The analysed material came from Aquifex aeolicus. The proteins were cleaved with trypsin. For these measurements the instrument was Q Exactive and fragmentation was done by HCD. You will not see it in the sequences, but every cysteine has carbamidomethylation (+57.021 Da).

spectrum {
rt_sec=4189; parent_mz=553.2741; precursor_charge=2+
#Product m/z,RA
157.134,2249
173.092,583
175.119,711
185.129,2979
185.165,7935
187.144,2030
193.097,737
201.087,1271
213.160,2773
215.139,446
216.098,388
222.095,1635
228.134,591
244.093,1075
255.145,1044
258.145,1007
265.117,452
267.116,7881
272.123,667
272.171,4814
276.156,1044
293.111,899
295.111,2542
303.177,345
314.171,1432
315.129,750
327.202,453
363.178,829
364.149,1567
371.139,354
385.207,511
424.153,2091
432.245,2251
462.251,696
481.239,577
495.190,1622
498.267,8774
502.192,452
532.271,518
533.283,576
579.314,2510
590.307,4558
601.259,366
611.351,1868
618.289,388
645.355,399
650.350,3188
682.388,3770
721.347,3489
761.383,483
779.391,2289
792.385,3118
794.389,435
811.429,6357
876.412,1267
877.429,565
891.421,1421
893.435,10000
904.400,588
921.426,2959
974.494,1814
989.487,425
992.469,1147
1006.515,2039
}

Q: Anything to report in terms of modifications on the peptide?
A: Negative.

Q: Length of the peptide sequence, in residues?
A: 11 residues in total.

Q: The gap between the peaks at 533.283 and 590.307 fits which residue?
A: Between the peaks lies a gap of 57.024, matching glycine (G), for which the residue mass is 57.021.

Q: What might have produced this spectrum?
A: LAEAMGAVGMR - 90%

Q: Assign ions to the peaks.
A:
175.119 y1
363.178 y3
462.251 y4
533.283 y5
590.307 y6
721.347 y7
792.385 y8
921.426 y9
992.469 y10
185.129 b2
314.171 b3
385.207 b4
904.400 y9-NH3
157.134 a2
228.134 int(GAV)
272.123 int(AEA)
Further peaks fit a co-eluting peptide: MYEAIPEPR/2 at m/z 553.27, with y2 272.171, b2 295.111, b3 424.153, b4 495.190, y4 498.267, y5 611.351, y6 682.388, y7 811.429, y8 974.494